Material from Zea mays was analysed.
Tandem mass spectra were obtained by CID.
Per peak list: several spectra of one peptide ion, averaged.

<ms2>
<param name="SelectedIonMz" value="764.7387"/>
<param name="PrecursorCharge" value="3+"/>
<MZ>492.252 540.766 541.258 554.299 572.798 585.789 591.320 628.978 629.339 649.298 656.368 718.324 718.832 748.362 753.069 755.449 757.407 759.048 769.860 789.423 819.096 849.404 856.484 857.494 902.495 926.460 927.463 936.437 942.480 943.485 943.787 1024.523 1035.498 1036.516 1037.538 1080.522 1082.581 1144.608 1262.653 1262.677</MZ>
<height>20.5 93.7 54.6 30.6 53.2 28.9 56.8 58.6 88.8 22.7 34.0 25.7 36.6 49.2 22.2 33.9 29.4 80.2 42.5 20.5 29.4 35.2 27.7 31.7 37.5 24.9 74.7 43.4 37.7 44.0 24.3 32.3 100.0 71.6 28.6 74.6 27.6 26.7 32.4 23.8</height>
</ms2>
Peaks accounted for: y5 (649.298), y6 (748.362), y7 (849.404), y8 (936.437), y9 (1035.498), y11 (1262.653), b5 (492.252), b6 (591.320), b8 (789.423), b9 (902.495), b11 (1144.608), b11^2 (572.798), b12^2 (629.339), parent-NH3^3 (759.048), y9 isotope (1036.516)
Proposed sequence: HPSGIVPTLQNIVSTVNLDC[Carbamidomethyl]K 0.99
Calculated monoisotopic mass: 2291.1944 Da
Bond coverage: 11 of 20
Order taken from the database: H1-I5, P7-T8, N17-K21